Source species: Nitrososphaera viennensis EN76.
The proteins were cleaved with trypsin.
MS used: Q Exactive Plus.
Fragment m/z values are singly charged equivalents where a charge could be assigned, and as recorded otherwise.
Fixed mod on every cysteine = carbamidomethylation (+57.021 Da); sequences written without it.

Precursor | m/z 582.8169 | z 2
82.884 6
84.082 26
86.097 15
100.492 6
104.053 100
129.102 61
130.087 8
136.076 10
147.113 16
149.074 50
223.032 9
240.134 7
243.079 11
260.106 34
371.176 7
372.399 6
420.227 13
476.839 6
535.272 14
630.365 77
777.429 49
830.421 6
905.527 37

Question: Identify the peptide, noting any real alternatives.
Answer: MQKFPLCIK, 99%

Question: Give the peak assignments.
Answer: 84.082 = imm(K-NH3); 86.097 = imm(L/I); 104.053 = imm(M); 129.102 = y1-H2O; 130.087 = y1-NH3; 147.113 = y1; 243.079 = b2-NH3; 260.106 = b2; 371.176 = b3-NH3; 420.227 = y3; 535.272 = b4; 630.365 = y5; 777.429 = y6; 905.527 = y7

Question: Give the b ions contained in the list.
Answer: b2 and b4.

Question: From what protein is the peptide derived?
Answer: Uncharacterized protein (NVIE_002920, A0A060HGM0), residues 50 to 58.